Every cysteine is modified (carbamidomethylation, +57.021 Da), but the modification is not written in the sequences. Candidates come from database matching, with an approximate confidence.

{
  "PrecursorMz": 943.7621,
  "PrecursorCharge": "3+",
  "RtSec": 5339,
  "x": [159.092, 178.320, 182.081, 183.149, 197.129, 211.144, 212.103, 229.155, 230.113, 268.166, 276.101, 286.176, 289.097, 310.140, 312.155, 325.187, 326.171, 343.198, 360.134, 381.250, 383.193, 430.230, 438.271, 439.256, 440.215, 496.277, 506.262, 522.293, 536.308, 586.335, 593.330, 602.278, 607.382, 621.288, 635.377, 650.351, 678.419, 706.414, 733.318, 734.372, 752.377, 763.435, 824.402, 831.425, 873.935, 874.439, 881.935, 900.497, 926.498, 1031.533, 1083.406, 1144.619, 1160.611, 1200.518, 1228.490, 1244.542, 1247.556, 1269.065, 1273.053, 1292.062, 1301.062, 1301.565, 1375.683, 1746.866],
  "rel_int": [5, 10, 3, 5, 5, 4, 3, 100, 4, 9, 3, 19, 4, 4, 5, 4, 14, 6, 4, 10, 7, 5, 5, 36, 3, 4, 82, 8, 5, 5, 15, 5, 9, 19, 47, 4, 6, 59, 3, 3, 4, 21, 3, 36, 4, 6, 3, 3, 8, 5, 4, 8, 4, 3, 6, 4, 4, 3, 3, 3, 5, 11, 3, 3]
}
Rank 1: WGTKIKDAMICAGASGVSSCM[Oxidation]GDSGGPL (0.90)
Elemental formula: C116H189N33O41S4 | Calculated monoisotopic mass: 2828.2602 Da | Error: +1.5 ppm | Bond coverage: 13 of 27 | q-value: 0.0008 | Organism: Bos taurus | Order taken from the database: W1-I5, K6-A8, C11-A12, G13-A14, S15-G16, S18-M21, G22-D23, P27-L28
Matched peaks: 229.155 y2; 286.176 y3; 1301.565 b26++ 13C; 268.166 y3-H2O; 1144.619 b10; 874.439 b17++ 13C; 343.198 y4; 1031.533 b9; 1301.062 b26++; 586.335 b5; 159.092 imm(W); 602.278 y7; 430.230 y5; 873.935 b17++; 325.187 y4-H2O; 211.144 y2-H2O; 289.097 CAG internal; 752.377 b14++; 360.134 CAGA internal; 1083.406 y11; 824.402 b16++; 1746.866 b17; 1200.518 b23++; 212.103 GGP internal; 900.497 b8; 1292.062 b26-H2O++; 1375.683 b12

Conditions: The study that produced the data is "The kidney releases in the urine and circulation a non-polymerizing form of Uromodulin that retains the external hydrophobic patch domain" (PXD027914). This one is from Homo sapiens. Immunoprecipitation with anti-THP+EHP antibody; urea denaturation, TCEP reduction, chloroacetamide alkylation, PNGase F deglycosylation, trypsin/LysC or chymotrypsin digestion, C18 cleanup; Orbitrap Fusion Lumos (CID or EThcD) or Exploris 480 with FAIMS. The sample: method: Orbitrap Fusion Lumos, chymotrypsin digest, EThcD. Protein cleavage by chymotrypsin. The data were collected using HCD fragmentation.